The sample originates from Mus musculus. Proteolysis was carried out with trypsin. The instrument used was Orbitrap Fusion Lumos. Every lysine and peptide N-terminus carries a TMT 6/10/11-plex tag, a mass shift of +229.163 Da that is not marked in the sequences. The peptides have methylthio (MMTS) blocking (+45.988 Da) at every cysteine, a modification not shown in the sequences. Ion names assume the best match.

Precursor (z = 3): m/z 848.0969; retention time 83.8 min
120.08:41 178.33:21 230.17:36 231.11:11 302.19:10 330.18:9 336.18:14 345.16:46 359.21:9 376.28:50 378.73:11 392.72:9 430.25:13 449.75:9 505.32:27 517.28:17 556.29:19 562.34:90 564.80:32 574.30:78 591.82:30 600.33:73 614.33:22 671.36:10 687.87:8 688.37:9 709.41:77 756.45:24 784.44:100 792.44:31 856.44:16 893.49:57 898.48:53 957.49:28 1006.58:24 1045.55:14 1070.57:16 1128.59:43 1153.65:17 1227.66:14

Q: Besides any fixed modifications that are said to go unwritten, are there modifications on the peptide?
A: Yes, this peptide has phosphorylation on T9 and oxidation on M14.

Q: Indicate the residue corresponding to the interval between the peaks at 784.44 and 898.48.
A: Gap 114.04: asparagine (N), residue mass 114.04.

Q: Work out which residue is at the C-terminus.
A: Lysine [K].

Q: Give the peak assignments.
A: y1 at 376.28, y2 at 505.32, y3 at 562.34, y4 at 709.41, y5 at 856.44, y6 at 957.49, y7 at 1070.57, b1 at 359.21, b2 at 430.25, b3 at 517.28, b4 at 574.30, b5 at 671.36, b6 at 784.44, b7 at 898.48, b8 at 1045.55, y5-CH4SO at 792.44, y6-CH4SO at 893.49, y7-CH4SO at 1006.58, y8-CH4SO at 1153.65, b4-H2O at 556.29, b9-H3PO4 at 1128.59, b10-H3PO4 at 1227.66, a6 at 756.45, Imm-F at 120.08, whole tag at 230.17

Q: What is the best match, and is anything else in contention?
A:
- EASGPINFT(ph)VFLTM(ox)FGEK (confident, 99%)

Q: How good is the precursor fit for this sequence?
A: The calculated m/z comes out at 848.0950, for an error of +2.2 ppm.

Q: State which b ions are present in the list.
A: b1, b2, b3, b4, b5, b6, b7 and b8.